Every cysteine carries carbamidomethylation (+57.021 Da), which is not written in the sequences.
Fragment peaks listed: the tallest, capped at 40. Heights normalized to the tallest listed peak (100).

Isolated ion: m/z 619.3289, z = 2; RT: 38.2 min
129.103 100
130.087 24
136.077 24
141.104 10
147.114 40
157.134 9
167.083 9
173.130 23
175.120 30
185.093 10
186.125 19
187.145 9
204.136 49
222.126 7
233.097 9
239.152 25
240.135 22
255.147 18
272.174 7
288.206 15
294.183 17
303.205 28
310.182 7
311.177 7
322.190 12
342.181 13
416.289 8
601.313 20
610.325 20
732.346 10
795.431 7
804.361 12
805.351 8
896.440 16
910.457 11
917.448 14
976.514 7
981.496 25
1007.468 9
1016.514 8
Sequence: QKADESYIVGK (near certain)
Calculated mass: 1236.6350 Da | Mass error: +6.6 ppm | Explained intensity: 62% | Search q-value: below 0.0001
Annotated peaks:
129.103 100 y1-H2O+
130.087 24 y1-NH3+
136.077 24 imm(Y)
141.104 10 unassigned
147.114 40 y1+
157.134 9 unassigned
167.083 9 unassigned
173.130 23 unassigned
175.120 30 unassigned
185.093 10 unassigned
186.125 19 y2-H2O+
187.145 9 unassigned
204.136 49 y2+
222.126 7 unassigned
233.097 9 unassigned
239.152 25 b2-H2O+
240.135 22 b2-NH3+
255.147 18 unassigned
272.174 7 unassigned
288.206 15 unassigned
294.183 17 unassigned
303.205 28 y3+
310.182 7 unassigned
311.177 7 b3-NH3+
322.190 12 unassigned
342.181 13 unassigned
416.289 8 y4+
601.313 20 unassigned
610.325 20 p-H2O++
732.346 10 unassigned
795.431 7 y7+
804.361 12 b7-H2O+
805.351 8 unassigned
896.440 16 unassigned
910.457 11 y8+
917.448 14 b8-H2O+
976.514 7 unassigned
981.496 25 y9+
1007.468 9 unassigned
1016.514 8 b9-H2O+

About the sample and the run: Species: Bombyx mori. The sample was digested using trypsin. The instrument in this experiment was Orbitrap Exploris 480; ions were fragmented by HCD.